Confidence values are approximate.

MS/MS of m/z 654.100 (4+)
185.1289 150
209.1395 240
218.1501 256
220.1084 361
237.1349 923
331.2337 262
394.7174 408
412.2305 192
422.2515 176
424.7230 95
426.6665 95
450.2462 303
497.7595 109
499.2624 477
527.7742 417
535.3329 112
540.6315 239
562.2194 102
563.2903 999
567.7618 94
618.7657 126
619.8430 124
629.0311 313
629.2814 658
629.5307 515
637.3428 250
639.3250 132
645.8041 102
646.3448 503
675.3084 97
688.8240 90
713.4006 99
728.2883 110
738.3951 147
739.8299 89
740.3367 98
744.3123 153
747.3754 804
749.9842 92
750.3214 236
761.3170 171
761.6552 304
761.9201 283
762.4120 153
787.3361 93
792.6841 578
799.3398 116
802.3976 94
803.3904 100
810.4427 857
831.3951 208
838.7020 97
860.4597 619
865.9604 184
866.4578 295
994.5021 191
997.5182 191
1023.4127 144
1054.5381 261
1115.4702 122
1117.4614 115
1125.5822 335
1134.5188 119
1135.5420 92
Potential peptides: {"RPASPQTQQPPLTTRPPPTSDAAAK": "90%"}
Modifications: none | Monoisotopic mass: 2612.3671 Da | Cleavages seen: 8 of 24 | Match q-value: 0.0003 | Source protein: Acyl-coenzyme A thioesterase THEM4 (Esi_0041_0043, D8LMS8) | Location: 233-257 | Taxon: Ectocarpus siliculosus | Order not fixed by the main ion series: R1-S4, P5-Q6, L12-A23, A24-K25
Fragment assignments: 218.1501 [y2], 237.1349 [b2-NH3], 412.2305 [b4], 424.7230 [b8-H2O++], 497.7595 [b9++], 540.6315 [y16+++], 637.3428 [b6], 713.4006 [y14++], 738.3951 [b7], 761.9201 [y15++], 810.4427 [y16++], 865.9604 [y17-NH3++], 866.4578 [b8], 994.5021 [b9]

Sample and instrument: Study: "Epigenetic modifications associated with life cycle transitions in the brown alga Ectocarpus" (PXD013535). Species: Ectocarpus siliculosus. Sample conditions: strain: Ec32; material: histones from isolated nuclei; extract: acid-extracted histones, SDS-PAGE gel band, protease digest. Proteolytic enzyme: trypsin. Fragmentation by HCD; spectra measured on Q Exactive HF-X.